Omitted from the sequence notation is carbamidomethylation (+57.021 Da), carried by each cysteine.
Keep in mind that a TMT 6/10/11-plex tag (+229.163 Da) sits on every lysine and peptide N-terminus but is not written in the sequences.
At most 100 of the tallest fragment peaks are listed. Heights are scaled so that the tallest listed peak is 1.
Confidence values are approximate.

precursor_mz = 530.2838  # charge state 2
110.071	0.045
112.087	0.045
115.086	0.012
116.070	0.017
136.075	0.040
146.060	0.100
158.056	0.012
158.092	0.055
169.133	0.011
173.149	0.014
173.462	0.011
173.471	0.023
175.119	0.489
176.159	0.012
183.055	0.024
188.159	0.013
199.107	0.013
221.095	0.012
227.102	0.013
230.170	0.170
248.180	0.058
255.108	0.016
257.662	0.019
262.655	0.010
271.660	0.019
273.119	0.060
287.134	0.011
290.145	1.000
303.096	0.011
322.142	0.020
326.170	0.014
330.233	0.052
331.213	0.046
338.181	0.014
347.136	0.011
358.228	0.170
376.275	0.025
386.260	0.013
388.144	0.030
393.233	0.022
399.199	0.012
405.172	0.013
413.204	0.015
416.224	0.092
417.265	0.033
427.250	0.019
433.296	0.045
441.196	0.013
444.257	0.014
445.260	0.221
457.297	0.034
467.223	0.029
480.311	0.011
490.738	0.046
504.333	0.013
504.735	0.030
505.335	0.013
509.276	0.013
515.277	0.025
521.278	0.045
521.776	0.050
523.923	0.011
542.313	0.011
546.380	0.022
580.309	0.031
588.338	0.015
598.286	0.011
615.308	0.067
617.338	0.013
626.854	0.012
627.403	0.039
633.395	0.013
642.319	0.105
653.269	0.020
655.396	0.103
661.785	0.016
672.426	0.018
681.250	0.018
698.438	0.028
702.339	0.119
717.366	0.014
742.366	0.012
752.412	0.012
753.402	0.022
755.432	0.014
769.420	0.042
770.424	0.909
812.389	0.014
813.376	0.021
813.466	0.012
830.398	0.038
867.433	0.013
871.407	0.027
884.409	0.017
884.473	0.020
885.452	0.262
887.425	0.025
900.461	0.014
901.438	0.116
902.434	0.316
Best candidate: QSPLDDR
Certainty: 99%
Molecular formula: C41[13C]4H75N12[15N]O16
Calculated mass: 1058.5559 Da
Error: -2.7 ppm
Share of listed intensity explained: 66%
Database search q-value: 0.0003
Protein match: Nuclear protein localization protein 4 (CTHT_0009420, G0S0B4)
Residues: 138-144
Organism: Chaetomium thermophilum
Ion assignments: y2 290.145; b5 770.424; y1 175.119; b6 885.452; b2 445.260; cleaved tag 230.170; b1 358.228; y6 702.339; b4 655.396; y5 615.308; y2-NH3 273.119; y1-NH3 158.092; a1 330.233; precursor-NH3 2+ 521.776; precursor-H2O 2+ 521.278; imm(R-NH3) 112.087; a4 627.403; a2 417.265; y3-NH3 388.144; b5-NH3 753.402; b2-H2O 427.250; internal SPLD 413.204; internal PLD 326.170; y3 405.172; b6-H2O 867.433; internal PLDD 441.196; b5-H2O 752.412; y5-NH3 598.286; b3 542.313

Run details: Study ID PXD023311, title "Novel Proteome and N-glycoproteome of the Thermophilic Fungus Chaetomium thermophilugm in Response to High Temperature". The origin of the sample is Thermochaetoides thermophila. Sample conditions: strain: CGMCC 3.17990; material: mycelium; medium: CCM medium; time: 3 days growth; temperature: 30, 50 and 55 °C mixed in one TMT set; fraction: 4. Proteolysis was carried out with trypsin. Which instrument and fragmentation? Q Exactive Plus and HCD.